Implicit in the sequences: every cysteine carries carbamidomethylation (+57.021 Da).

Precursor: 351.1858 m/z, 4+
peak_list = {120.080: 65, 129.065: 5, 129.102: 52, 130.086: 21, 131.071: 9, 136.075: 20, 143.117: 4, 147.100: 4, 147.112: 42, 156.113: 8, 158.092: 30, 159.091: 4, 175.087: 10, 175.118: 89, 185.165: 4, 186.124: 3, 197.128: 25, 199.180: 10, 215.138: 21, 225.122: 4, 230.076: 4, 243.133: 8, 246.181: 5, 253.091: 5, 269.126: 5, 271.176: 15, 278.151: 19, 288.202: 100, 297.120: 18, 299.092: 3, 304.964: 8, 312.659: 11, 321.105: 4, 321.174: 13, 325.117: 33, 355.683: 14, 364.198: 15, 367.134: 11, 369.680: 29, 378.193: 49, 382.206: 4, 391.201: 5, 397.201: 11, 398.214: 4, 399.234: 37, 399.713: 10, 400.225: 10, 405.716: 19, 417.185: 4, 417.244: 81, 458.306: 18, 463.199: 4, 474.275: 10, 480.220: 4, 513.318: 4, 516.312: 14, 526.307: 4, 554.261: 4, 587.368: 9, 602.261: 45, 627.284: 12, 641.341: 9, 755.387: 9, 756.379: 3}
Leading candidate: KFLHDNMVEIR
Match confidence: secure, 99%
Mass error: -6.7 ppm
Matched intensity: 55%
Residues the ladder does not order: K1-H4
Assignments: 175.118 y1; 288.202 y2; 417.244 y3; 516.312 y4; 526.307 b4; 641.341 b5; 321.174 b5(2+); 755.387 b6; 378.193 b6(2+); 158.092 y1-NH3; 271.176 y2-NH3; 399.234 y3-H2O; 400.225 y3-NH3; 186.124 b3-H2O(2+); 312.659 b5-NH3(2+); 369.680 b6-NH3(2+); 215.138 internal EI-CO; 225.122 internal EI-H2O; 230.076 internal DN; 243.133 internal EI; 253.091 internal HD; 367.134 internal HDN; 398.214 internal FLH; 480.220 internal LHDN; 120.080 F immonium

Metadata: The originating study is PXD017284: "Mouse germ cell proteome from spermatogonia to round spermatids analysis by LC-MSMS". The sample is from Mus musculus. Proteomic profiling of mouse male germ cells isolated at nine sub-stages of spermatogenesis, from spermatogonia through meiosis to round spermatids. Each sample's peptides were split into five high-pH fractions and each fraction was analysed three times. Recorded for this sample: material: male germ cells; fraction: fraction 3. Protease: trypsin. Data were collected with HCD fragmentation on Q Exactive HF.